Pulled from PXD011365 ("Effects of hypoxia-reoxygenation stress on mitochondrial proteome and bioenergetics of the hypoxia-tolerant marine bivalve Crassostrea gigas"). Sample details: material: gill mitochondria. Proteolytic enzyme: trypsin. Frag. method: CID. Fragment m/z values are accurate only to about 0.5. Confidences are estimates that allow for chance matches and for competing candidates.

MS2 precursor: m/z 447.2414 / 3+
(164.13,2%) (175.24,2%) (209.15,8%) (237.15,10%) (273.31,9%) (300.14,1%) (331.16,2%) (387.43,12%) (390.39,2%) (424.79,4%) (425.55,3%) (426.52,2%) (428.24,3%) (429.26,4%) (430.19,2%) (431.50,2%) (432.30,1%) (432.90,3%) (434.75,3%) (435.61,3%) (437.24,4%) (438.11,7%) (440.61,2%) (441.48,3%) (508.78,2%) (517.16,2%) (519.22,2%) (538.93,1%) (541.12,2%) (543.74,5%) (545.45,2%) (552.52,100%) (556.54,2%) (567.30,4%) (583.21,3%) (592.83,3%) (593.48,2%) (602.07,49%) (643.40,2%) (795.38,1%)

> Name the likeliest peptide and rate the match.
HVSNELDRLTR, probability 99%

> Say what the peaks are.
y9^2 552.52, y10^2 602.07, y6^2 387.43, b2 237.15, y4^2 273.31, a2 209.15, b4 438.11, b5 567.30, precursor-H2O^3 441.48, y4 545.45, y8^2 508.78, b7 795.38

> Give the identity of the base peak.
mz=552.52; ion=y9^2; description=the last 9 residues (SNELDRLTR), charge 2+

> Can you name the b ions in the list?
b2, b4, b5 and b7.

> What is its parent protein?
C2 domain-containing protein (A0A8W8J0S9), residues 783 to 793 (other genes whose proteins hold it: 3).